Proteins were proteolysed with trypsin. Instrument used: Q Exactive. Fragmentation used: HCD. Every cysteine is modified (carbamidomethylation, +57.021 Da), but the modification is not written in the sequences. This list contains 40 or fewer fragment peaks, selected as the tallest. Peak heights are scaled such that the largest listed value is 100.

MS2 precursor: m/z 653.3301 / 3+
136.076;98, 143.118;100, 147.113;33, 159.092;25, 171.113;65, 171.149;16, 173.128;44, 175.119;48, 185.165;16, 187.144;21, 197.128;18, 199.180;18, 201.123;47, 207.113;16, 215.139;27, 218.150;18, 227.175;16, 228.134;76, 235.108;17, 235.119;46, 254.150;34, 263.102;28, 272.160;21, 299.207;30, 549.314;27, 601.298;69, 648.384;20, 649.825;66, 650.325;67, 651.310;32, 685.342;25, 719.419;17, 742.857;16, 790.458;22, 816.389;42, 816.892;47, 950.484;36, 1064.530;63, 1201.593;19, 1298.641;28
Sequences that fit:
1. GLGVFDAPHNCAAVFNLR, very strong, 99%
Elemental formula: C87H132N26O24S
Calculated mass: 1956.9629 Da
Share of listed intensity explained: 64%
Cleavages seen: 14 of 17
Measured neutral mass: 1956.968 Da
Marked peaks: 143.118: a2+, 171.113: b2+, 175.119: y1+, 228.134: b3+, 235.108: FD-CO internal, 235.119: PH internal, 263.102: FD internal, 549.314: y4+, 601.298: y10++, 648.384: y5+, 649.825: y11++, 650.325: y11++ iso1, 685.342: y12++, 719.419: y6+, 742.857: y13++, 790.458: y7+, 816.389: y14++, 816.892: y14++ iso1, 950.484: y8+, 1064.530: y9+, 1201.593: y10+, 1298.641: y11+